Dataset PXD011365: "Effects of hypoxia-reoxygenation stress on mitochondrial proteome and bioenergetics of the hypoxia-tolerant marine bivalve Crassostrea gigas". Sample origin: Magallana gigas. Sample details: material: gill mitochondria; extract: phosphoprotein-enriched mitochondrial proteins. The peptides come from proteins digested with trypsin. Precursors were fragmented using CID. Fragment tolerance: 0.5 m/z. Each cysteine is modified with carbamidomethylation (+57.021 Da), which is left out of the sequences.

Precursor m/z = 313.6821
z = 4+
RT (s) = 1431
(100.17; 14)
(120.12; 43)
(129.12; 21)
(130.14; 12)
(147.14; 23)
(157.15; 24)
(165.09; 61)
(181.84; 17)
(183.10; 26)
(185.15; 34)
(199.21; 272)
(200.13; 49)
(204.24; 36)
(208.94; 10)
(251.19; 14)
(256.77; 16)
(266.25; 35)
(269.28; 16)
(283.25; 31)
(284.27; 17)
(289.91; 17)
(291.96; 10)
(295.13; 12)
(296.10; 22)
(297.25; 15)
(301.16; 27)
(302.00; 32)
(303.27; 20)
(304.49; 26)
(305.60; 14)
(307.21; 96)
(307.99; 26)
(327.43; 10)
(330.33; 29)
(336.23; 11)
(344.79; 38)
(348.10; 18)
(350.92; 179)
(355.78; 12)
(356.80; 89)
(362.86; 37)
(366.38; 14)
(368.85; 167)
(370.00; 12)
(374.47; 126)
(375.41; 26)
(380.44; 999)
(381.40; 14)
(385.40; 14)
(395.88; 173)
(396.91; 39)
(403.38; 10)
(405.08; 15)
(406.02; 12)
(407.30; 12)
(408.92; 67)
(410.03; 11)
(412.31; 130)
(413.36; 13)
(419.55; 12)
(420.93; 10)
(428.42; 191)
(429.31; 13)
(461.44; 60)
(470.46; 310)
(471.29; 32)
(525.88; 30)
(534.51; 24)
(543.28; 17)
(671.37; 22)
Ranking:
1) IAQGLKEDLHK	firm, 99%
Modified residues: none
Explained intensity: 56%
Backbone bonds with an ion: 5 of 10
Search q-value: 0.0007
Observed mass: 1250.699 Da
Peaks accounted for: 129.12 y1-H2O; 147.14 y1; 185.15 b2; 199.21 y3^2+; 350.92 y9-H2O^3+ or y9-NH3^3+; 356.80 y9^3+; 374.47 y10-H2O^3+; 380.44 y10^3+; 428.42 b8^2+; 470.46 y8^2+; 534.51 y9^2+